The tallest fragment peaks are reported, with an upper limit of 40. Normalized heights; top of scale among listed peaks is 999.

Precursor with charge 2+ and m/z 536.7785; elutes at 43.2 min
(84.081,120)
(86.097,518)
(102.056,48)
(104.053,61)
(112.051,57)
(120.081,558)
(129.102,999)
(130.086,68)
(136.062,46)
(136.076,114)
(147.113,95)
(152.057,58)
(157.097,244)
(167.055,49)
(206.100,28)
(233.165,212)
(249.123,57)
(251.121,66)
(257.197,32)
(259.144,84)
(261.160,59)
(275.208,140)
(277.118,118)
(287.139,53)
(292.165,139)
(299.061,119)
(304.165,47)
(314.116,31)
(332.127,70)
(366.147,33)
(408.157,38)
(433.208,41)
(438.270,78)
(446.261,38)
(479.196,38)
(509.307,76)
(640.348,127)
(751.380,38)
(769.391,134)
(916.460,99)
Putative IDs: {"(carb)-LFEMAYKK": "99%"}
Formula: C50H77N11O13S | Theoretical neutral mass: 1071.5423 Da | Explained intensity: 83% | Bond coverage: 7 of 7 | Stretches of unproven order: none
Peak assignments: 84.081 imm K-NH3, 86.097 imm L/I, 102.056 imm E, 104.053 imm M, 120.081 imm F, 129.102 a1, 130.086 y1-NH3, 136.076 imm Y, 147.113 y1, 157.097 b1, 249.123 internal FE-CO, 257.197 y2-H2O, 275.208 y2, 277.118 internal FE, 292.165 internal YK, 304.165 b2, 314.116 internal EMA-H2O, 332.127 internal EMA, 366.147 internal MAY, 408.157 internal FEM, 433.208 b3, 438.270 y3, 479.196 internal FEMA, 509.307 y4, 640.348 y5, 751.380 y6-H2O, 769.391 y6, 916.460 y7

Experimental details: Species: Homo sapiens. Recorded for this sample: material: lung tissue; clinical group: lung squamous cell carcinoma tumor; method: label-free LC-MS/MS, Q Exactive, basic reversed-phase fractionation; fraction: bRPLC fraction 05. Peptides were generated by digestion with trypsin. Fragmentation | HCD.